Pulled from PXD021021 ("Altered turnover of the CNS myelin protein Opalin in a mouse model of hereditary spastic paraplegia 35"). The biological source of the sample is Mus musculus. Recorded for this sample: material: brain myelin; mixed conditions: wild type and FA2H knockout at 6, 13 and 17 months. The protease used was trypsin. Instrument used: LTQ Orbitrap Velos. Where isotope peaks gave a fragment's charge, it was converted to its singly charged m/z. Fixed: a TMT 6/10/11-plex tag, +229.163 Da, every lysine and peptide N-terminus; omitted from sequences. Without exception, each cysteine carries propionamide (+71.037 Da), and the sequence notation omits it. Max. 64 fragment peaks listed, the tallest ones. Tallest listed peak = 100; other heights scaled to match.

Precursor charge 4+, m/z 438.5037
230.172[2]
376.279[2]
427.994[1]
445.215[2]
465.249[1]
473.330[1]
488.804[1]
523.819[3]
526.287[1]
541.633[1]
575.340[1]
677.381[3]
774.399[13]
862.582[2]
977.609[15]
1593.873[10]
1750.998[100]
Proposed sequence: DRTGN[Deamidated]DEKK - 0.98
Mods: deamidation on N5
Share of listed intensity explained: 85%
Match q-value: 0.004
Protein: Microtubule-associated protein tau (Mapt, P10637)
Organism: Mus musculus
Neutral mass: 1749.986 Da
Fragment matches:
* 376.279 = y1
* 862.582 = y3
* 977.609 = y4
* 774.399 = b5
* 445.215 = b6^2
* 1750.998 = precursor
* 230.172 = intact tag